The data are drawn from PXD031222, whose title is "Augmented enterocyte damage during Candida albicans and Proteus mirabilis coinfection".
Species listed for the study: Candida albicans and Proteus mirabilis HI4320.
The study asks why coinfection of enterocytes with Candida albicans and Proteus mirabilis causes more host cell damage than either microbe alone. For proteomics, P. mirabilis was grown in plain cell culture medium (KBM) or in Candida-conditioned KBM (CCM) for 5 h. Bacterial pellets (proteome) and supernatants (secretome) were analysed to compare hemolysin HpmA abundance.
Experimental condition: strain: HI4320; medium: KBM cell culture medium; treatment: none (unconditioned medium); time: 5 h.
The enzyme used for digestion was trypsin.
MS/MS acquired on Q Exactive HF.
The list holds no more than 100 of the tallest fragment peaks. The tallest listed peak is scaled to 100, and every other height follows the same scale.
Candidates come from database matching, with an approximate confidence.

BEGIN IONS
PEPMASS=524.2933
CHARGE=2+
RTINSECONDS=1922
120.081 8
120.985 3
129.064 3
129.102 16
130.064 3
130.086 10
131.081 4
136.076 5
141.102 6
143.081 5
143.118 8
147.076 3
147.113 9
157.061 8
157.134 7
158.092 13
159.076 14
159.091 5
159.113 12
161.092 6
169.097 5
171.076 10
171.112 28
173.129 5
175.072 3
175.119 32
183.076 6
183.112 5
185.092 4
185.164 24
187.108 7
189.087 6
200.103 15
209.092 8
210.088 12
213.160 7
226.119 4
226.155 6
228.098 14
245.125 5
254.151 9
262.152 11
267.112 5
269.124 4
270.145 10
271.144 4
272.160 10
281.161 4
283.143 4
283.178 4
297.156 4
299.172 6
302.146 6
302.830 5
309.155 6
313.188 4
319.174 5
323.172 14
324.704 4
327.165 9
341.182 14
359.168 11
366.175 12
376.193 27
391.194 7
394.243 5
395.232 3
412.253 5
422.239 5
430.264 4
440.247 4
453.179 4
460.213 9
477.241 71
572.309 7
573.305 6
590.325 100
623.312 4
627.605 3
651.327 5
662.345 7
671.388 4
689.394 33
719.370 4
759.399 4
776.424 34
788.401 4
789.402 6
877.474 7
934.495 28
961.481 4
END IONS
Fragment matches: 175.119 y1+ +R, 262.152 y2+ +S, 319.174 y3+ +G, 376.193 y4+ +G, 477.241 y5+ +T, 590.325 y6+ +L, 689.394 y7+ +V, 776.424 y8+ +S, 877.474 y9+ +T, 934.495 y10+ +G, 171.112 b2+ +LG, 272.160 b3+ +T, 158.092 y1-NH3+, 245.125 y2-NH3+, 302.146 y3-NH3+, 359.168 y4-NH3+, 460.213 y5-NH3+, 572.309 y6-H2O+, 671.388 y7-H2O+, 759.399 y8-NH3+, 254.151 b3-H2O+, 341.182 b4-H2O+, 440.247 b5-H2O+, 143.118 a2+, 131.081 internal GT-CO, 159.076 internal GT, 159.113 internal SV-CO, 161.092 internal TS-CO, 169.097 internal SV-H2O, 171.076 internal TS-H2O, 185.164 internal VL-CO, 187.108 internal SV, 189.087 internal TS, 213.160 internal VL
Shortlist:
* LGTSVLTGGSR: 99%
Mods: none
Chemical formula: C43H78N14O16
Error: +0.0 ppm
Matched intensity: 62%
Bonds covered: 10 of 10
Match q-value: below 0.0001
Protein's organism: Proteus mirabilis
Residues whose order the peaks leave open: none
Probably mixed in: VEHWVAQGATVSER [z=3] - 366.175 b3+, 391.194 y3+, 651.327 b5+, 662.345 y6+, 719.370 y7+